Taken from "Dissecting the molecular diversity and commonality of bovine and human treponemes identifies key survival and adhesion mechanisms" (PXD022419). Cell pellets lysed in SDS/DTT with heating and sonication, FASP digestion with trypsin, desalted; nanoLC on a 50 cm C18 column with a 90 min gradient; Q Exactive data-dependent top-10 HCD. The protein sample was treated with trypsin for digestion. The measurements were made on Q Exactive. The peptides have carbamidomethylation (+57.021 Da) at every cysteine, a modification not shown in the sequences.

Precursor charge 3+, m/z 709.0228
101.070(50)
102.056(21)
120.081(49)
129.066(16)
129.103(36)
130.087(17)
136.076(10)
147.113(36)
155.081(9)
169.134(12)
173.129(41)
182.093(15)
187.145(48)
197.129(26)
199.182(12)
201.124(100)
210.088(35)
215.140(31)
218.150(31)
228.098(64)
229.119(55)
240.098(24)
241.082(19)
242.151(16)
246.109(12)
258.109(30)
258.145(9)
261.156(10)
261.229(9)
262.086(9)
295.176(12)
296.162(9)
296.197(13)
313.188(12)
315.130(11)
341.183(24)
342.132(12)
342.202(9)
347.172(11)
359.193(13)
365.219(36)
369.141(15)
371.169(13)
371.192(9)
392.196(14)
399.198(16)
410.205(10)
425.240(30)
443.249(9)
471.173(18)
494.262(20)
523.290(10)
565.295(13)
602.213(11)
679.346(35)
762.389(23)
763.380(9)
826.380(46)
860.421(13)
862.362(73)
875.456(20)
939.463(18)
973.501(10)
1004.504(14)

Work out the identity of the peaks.
101.070 immonium Q, 102.056 immonium E, 120.081 immonium F, 129.103 y1-H2O, 130.087 y1-NH3, 147.113 y1, 201.124 y2-NH3, 218.150 y2, 228.098 b3-H2O, 246.109 b3, 315.130 internal-NAE, 341.183 b4-H2O, 359.193 b4, 365.219 y3, 371.192 internal-LQE, 494.262 y4, 565.295 y5, 679.346 y6, 826.380 y7, 939.463 y8, 1004.504 y9-CH4SO

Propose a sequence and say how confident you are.
GSTILSLQEQEIM[Oxidation]NAEFAK
Confidence: very strong